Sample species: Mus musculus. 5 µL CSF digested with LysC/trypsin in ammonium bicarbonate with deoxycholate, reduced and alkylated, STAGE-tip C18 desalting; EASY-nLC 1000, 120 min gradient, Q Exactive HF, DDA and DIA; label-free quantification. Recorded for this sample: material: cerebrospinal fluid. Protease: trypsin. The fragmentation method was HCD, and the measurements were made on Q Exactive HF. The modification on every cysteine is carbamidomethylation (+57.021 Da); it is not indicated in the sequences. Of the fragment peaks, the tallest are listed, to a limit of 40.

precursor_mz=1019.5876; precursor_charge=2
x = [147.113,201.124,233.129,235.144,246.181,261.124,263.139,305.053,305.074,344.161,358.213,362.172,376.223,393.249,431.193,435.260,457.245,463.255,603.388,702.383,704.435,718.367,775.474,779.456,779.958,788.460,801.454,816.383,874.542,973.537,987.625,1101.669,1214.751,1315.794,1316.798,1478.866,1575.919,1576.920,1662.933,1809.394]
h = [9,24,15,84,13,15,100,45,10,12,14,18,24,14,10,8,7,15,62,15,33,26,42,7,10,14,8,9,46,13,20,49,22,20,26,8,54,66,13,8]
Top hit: YVLSPYTLNLVATPLFVK, 99%
Precursor mass error: +2.7 ppm | Matched intensity: 85% | Bond coverage: 15 of 17 | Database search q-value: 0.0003
Fragment assignments:
* 147.113 = y1
* 201.124 = internal LS
* 233.129 = internal PY-CO
* 235.144 = a2
* 246.181 = y2
* 261.124 = internal PY
* 263.139 = b2
* 344.161 = internal PYT-H2O
* 358.213 = b3-H2O
* 362.172 = internal PYT
* 376.223 = b3
* 393.249 = y3
* 435.260 = a4
* 463.255 = b4
* 603.388 = y5
* 702.383 = internal PYTLNL
* 704.435 = y6
* 775.474 = y7
* 779.456 = y14-H2O 2+
* 779.958 = y14-H2O 2+ 13C
* 788.460 = y14 2+
* 874.542 = y8
* 987.625 = y9
* 1101.669 = y10
* 1214.751 = y11
* 1315.794 = y12
* 1316.798 = y12 13C
* 1478.866 = y13
* 1575.919 = y14
* 1576.920 = y14 13C